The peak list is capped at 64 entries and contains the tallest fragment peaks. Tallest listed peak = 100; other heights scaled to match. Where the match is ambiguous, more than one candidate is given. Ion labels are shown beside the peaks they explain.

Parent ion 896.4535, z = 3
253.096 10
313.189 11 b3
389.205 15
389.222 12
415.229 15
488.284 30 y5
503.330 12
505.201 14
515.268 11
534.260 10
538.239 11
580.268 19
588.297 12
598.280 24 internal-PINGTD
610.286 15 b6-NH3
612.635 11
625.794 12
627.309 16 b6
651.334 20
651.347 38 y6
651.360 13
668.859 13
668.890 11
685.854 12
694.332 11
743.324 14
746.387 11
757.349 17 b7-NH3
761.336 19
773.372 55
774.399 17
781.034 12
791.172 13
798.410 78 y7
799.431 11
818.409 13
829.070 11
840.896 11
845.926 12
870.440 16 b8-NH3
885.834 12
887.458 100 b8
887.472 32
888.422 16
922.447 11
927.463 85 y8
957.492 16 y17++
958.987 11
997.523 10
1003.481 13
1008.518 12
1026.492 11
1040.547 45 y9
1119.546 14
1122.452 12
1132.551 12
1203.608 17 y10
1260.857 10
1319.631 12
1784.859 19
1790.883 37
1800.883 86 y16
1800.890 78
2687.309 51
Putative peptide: IAQAENFLPINGTDYIEFYVGNAK, probability 0.90
Mods: none | Elemental formula: C124H183N29O38 | Monoisotopic mass: 2686.3279 Da | Matched intensity: 42% | Protein: 4-hydroxyphenylpyruvate dioxygenase (hppD, A0A3M7THX7) | Species: Chryseobacterium nematophagum | Observed mass: 2686.339 Da

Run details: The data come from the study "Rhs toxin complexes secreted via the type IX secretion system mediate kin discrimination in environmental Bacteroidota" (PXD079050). Biological source: Chryseobacterium nematophagum. Conditions of this sample: material: culture supernatant (secreted proteins); time: overnight culture; extract: TCA precipitation. The protease used was trypsin. Data acquired on timsTOF HT.